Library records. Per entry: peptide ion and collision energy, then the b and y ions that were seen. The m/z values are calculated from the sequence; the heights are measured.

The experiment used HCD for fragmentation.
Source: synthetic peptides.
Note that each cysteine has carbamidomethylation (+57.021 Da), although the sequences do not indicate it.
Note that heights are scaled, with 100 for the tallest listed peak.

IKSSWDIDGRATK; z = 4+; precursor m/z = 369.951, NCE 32
147.113 20 y1+
242.186 6 b2+
248.160 5 y2+
266.664 37 y5++
301.668 1 b5++
319.198 4 y3+
324.177 35 y6++
329.218 3 b3+
359.182 1 b6++
380.719 22 y7++
416.250 2 b4+
438.233 17 y8++
444.230 2 b12+++
455.237 2 y12+++
473.237 6 b8++
475.299 2 y4+
531.272 3 y9++
532.320 45 y5+
574.788 2 y10++
602.330 1 b5+
615.317 1 b11++
618.304 4 y11++
647.347 100 y6+
717.357 4 b6+
760.431 8 y7+
875.458 11 y8+
1061.537 1 y9+

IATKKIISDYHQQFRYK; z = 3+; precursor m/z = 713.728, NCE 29
147.113 15 y1+
185.128 26 b2+
286.176 14 b3+
466.277 7 y3+
503.764 28 y7++
542.366 8 b5+
585.296 100 y8++
613.346 18 y4+
635.861 20 b11++
655.450 14 b6+
686.326 76 y10++
699.891 8 b12++
741.404 30 y5+
742.868 27 y11++
799.410 66 y12++
863.457 78 y13++
869.463 47 y6+
927.505 15 y14++
970.593 29 b9+
978.029 33 y15++
1006.522 15 y7+
1013.547 13 y16++
1169.585 8 y8+

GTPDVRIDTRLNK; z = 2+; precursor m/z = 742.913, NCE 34
147.113 16 y1+
159.076 3 b2+
374.240 5 y3+
556.296 8 b10++
557.838 100 y9++
626.326 4 b6+
631.389 71 y5+
663.878 11 y11++
669.860 14 b12++
854.437 54 b8+
859.500 6 y7+

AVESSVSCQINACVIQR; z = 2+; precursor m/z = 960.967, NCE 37
171.113 41 b2+
175.119 34 y1+
300.155 21 b3+
303.178 22 y2+
416.262 26 y3+
515.330 19 y4+
675.361 23 y5+
746.398 30 y6+
860.441 69 y7+
973.525 43 y8+
1101.583 25 y9+
1261.614 36 y10+
1348.646 100 y11+
1447.714 8 y12+
1621.778 6 y14+

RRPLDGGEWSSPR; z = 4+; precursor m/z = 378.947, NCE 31
136.589 2 y2++
157.108 2 b2++
175.119 45 y1+
175.120 45 b4+++
180.106 2 y3++
262.177 1 b4++
272.172 34 y2+
313.210 5 b2+
319.690 44 b5++
348.201 7 b6++
359.204 34 y3+
376.712 37 b7++
441.233 100 b8++
446.236 63 y4+
534.273 7 b9++
577.789 2 b10++
632.315 4 y5+
752.416 1 b7+
881.459 2 b8+